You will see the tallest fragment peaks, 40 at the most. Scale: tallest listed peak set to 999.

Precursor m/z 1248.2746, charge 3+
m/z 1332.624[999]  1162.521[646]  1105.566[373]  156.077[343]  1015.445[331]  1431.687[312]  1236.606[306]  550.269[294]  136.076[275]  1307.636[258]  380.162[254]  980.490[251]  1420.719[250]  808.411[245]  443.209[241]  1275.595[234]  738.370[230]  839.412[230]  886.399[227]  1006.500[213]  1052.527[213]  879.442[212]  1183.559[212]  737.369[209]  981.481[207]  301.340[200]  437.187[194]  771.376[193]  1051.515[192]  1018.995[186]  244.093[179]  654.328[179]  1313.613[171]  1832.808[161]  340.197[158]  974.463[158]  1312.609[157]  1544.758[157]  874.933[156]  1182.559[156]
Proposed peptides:
* TDLRFQSSAVMALQEASEAYLVGLFEDTNLCAIH | 0.99
Formula: C164H256N42O54S2
Calculated monoisotopic mass: 3741.8018 Da
Backbone bonds with an ion: 18 of 33
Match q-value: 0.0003
Termini: one end was not made by the enzyme
Residues whose order the peaks leave open: T1-A9, Q14-E15, S17-Y20, T28-L30, A32-I33
Ion assignments:
  136.076 imm(Y)
  156.077 y1
  340.197 y3
  443.209 y4
  654.328 b12²⁺
  771.376 y7
  839.412 b15²⁺
  874.933 b16²⁺
  886.399 y8
  974.463 b18-NH3²⁺
  1006.500 b9
  1015.445 y9
  1105.566 b10
  1162.521 y10
  1236.606 b11
  1275.595 y11
  1307.636 b12
  1332.624 y12
  1420.719 b13
  1431.687 y13
  1544.758 y14

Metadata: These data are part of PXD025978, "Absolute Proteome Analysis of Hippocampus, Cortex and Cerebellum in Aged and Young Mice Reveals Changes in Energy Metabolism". Species of origin: Mus musculus. Sample conditions: strain: C57BL/10J; extract: SDS lysate, MED FASP LysC and trypsin digest. The protein sample was treated with trypsin for digestion. Spectra were acquired by HCD fragmentation; the instrument was Q Exactive HF.